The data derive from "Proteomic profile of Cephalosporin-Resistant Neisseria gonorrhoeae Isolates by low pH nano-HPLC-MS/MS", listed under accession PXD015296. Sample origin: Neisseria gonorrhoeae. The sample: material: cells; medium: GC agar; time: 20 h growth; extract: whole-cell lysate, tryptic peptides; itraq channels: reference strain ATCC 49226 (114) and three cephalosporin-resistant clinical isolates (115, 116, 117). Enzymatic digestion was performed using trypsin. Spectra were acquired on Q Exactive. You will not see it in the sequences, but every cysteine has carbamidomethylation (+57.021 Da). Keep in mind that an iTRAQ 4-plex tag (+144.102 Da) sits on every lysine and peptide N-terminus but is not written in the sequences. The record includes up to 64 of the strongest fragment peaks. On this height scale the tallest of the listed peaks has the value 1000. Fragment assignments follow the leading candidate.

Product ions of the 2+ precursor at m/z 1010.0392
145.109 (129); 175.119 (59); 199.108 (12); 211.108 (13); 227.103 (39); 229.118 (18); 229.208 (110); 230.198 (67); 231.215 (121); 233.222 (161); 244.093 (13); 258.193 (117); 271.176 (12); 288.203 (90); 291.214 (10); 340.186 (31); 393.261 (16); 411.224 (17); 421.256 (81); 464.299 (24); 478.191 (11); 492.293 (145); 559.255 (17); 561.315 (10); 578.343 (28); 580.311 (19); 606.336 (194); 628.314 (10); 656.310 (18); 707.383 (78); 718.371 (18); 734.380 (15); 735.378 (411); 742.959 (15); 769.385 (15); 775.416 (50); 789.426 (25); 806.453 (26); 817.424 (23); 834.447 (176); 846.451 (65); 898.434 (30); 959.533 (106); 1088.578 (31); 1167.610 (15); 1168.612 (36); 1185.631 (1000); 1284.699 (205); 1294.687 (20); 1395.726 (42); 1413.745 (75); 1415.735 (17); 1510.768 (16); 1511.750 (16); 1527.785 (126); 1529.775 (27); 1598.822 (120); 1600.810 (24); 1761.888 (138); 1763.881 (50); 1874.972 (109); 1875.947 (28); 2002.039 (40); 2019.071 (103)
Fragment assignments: 145.109 [tag ion], 175.119 [y1], 199.108 [internal PE-28], 211.108 [internal EV-18], 227.103 [internal PE], 229.118 [internal EV], 230.198 [a1], 244.093 [internal NE], 258.193 [b1], 271.176 [y2-17], 288.203 [y2], 340.186 [internal PEI], 393.261 [a2], 411.224 [internal PEIA], 421.256 [b2], 464.299 [a3], 478.191 [internal YANE], 492.293 [b3], 578.343 [a4], 606.336 [b4], 707.383 [y13(2+)], 735.378 [b5], 775.416 [y7], 806.453 [a6], 817.424 [b6-17], 834.447 [b6], 846.451 [y8], 959.533 [y9], 1088.578 [y10], 1167.610 [y11-18], 1168.612 [y11-17], 1185.631 [y11], 1284.699 [y12], 1395.726 [y13-18], 1413.745 [y13], 1510.768 [y14-17], 1527.785 [y14], 1598.822 [y15], 1761.888 [y16], 2019.071 [precursor]
Candidates: {"LYANEVPEIAGGMLEIR": 0.99}
PTMs: only the fixed ones
Formula: C87[13C]3H147N22[15N]O27S
Theoretical neutral mass: 2018.0628 Da
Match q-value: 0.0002
Source protein: Transcription termination/antitermination protein NusA (nusA, A0AB74EQW2)
Observed mass: 2018.064 Da